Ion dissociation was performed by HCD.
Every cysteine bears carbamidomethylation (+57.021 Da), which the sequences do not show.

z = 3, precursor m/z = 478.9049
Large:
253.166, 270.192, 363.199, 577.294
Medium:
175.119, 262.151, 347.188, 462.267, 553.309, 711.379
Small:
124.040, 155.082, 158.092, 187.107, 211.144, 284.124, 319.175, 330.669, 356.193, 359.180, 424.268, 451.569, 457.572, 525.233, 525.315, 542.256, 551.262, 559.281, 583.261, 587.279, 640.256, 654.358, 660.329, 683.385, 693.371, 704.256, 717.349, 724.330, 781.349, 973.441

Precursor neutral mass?
(m/z − 1.00728) × 3 = 1433.693 Da.

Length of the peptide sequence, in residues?
Number of residues: 13.

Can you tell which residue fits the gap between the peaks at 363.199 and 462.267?
Observed difference: 99.068. Matching residue: valine (V). Residue mass: 99.068.

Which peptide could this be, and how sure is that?
IRPGETGM(ox)DVTSR (confidence 99%)

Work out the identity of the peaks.
m/z 175.119: y1
m/z 262.151: y2
m/z 363.199: y3
m/z 462.267: y4
m/z 577.294: y5
m/z 724.330: y6
m/z 781.349: y7
m/z 583.261: y11^2
m/z 270.192: b2
m/z 424.268: b4
m/z 553.309: b5
m/z 654.358: b6
m/z 711.379: b7
m/z 356.193: b7^2
m/z 973.441: b9
m/z 587.279: b11^2
m/z 158.092: y1-NH3
m/z 559.281: y5-H2O
m/z 660.329: y6-CH4SO
m/z 717.349: y7-CH4SO
m/z 551.262: y11-CH4SO^2
m/z 253.166: b2-NH3
m/z 693.371: b7-H2O
m/z 347.188: b7-H2O^2
m/z 525.315: a5
m/z 683.385: a7
m/z 457.572: precursor-CH4SO^3
m/z 155.082: int PG
m/z 284.124: int PGE

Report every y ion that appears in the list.
y1, y2, y3, y4, y5, y6, y7 and y11.

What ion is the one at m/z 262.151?
m/z: 262.151 | Ion: y2 | Description: the last 2 residues (SR), charge 1+

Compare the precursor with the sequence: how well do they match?
Expected m/z 478.9050; deviation -0.3 ppm.